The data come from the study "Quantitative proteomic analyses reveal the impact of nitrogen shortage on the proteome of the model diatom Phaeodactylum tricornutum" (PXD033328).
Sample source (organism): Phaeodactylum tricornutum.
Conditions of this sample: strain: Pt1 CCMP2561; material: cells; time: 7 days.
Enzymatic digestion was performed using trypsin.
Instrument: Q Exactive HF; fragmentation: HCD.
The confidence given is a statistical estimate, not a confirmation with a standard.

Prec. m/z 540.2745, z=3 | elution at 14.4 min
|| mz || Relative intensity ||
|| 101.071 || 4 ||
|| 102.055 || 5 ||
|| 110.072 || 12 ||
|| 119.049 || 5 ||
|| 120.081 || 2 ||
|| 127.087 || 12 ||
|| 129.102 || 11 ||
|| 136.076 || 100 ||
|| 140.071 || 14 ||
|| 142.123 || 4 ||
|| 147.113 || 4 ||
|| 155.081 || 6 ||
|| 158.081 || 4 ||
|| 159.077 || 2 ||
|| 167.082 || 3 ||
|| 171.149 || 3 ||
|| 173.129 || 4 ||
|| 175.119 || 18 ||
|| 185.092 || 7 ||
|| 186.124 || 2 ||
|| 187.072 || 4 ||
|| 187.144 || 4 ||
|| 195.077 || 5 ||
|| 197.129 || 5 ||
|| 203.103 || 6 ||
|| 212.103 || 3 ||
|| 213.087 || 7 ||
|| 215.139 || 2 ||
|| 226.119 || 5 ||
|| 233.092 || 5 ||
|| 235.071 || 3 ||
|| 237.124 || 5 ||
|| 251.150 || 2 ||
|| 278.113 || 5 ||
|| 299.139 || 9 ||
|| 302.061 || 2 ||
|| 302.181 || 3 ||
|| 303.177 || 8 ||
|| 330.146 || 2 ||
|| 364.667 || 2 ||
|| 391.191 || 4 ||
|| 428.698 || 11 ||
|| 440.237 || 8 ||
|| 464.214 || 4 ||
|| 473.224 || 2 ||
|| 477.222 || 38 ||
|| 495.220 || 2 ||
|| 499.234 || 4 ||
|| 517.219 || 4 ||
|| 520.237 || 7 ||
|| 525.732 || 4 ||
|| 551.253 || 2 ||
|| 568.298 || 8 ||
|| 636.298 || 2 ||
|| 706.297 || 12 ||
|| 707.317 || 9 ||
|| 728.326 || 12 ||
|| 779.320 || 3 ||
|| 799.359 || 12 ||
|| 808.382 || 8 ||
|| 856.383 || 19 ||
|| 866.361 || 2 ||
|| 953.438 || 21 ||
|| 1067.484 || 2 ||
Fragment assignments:
175.119 y1 +R
391.191 y3 +TD
636.298 y6 +STG
808.382 y8 +TA
473.224 y9++ +H
215.139 b2 +LT
464.214 y9-H2O++
551.253 y11-H2O++
197.129 b2-H2O
187.144 a2
110.072 imm. H
Best match: LTVVSSSHTASTGTDR [very likely]
Formula: C65H111N21O27 | Calculated mass: 1617.7958 Da | Precursor error: +3.6 ppm | Intensity explained: 12% | Cleavages seen: 6 of 15 | Protein: Oxidoreductase (PTTT1_LOCUS22803, A0A8J9T391) | Neutral mass: 1617.802 Da